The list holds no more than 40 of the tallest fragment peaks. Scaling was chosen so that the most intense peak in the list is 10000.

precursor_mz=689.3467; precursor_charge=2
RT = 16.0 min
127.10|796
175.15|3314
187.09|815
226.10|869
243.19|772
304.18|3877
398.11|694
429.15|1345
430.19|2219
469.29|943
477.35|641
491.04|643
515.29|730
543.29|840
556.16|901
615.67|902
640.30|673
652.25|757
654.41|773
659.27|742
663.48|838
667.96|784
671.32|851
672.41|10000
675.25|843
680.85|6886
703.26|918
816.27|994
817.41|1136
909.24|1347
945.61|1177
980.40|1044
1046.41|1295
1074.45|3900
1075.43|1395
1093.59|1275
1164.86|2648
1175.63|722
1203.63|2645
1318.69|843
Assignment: [Carbamidomethyl]-RALASFNQEER
Assignment confidence: moderate, 80%
Peak assignments: 175.15 y1, 304.18 y2, 675.25 y5, 909.24 y7, 980.40 y8, 491.04 y8(2+), 1093.59 y9, 1164.86 y10, 398.11 b3, 469.29 b4, 556.16 b5, 703.26 b6, 817.41 b7, 945.61 b8, 1074.45 b9, 1203.63 b10, 543.29 y4-H2O, 1175.63 a10, 1075.43 b9 13C

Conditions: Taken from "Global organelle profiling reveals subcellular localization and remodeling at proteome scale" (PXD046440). Species listed for the study: Homo sapiens and Human coronavirus OC43. Conditions of this sample: strain: HEK293; material: cells. The digesting enzyme was trypsin. Instrument used: Orbitrap Fusion Lumos. Fragmentation used: HCD. The fragment scans are low resolution (about ±0.5 m/z).